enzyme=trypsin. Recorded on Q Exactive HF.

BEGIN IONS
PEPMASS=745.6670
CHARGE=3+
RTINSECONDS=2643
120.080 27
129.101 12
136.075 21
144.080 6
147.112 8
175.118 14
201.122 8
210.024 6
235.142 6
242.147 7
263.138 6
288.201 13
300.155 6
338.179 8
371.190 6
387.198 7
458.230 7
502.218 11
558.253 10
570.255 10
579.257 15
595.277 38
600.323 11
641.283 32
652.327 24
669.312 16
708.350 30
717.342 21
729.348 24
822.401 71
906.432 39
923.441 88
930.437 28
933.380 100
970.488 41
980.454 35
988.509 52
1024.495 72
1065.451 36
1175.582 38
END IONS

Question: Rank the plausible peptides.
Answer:
1. SPAQADAYEMFTTNIQEYR, 0.99

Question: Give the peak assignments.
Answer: 933.380 b9 | 923.441 y7 | 1024.495 y8 | 822.401 y6 | 595.277 y4 | 641.283 b7 | 120.080 imm(F) | 136.075 imm(Y) | 175.118 y1 | 338.179 y2 | 242.147 internal IQ | 371.190 internal IQE

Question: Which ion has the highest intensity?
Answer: m/z 933.380: b9, the first 9 residues (SPAQADAYE), charge 1+.

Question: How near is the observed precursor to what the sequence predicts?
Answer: By calculation the m/z is 745.6723, which means an error of -7.1 ppm.

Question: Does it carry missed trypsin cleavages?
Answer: None present.

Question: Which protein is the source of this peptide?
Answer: SUMO-conjugating enzyme UBC9 (PPAR00522_LOCUS6201, A0A7S0UUN9, Polytomella parva), residues 127 to 145.